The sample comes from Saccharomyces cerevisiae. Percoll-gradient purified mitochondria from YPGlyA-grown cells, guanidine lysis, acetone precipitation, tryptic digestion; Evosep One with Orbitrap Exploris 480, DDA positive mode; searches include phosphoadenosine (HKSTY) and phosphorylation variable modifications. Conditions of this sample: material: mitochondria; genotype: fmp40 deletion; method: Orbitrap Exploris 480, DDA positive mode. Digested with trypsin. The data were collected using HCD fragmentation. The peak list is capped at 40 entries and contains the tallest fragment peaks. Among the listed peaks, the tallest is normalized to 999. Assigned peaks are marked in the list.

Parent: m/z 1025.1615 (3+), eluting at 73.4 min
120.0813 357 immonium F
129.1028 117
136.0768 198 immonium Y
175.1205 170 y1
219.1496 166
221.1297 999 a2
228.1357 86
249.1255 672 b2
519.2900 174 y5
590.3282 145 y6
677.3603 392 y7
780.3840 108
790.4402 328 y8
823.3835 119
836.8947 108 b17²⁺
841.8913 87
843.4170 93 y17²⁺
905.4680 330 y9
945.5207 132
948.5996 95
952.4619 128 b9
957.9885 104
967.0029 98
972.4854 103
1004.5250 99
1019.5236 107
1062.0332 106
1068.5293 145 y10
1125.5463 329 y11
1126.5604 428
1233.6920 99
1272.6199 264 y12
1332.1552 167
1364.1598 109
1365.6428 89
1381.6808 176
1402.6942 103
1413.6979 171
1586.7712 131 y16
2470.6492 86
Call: TFVGDLTM(ox)AHEGIVGGAEFGYDISAGSISR - 90%
Mods: oxidation on M8; Monoisotopic mass: 3072.4499 Da; Error: +4.2 ppm; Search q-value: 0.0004; Measured neutral mass: 3072.463 Da; Termini: one end was not made by the enzyme; Residues the ladder does not order: T1-F2, V3-A9, H10-I13, G15-A17, G26-S29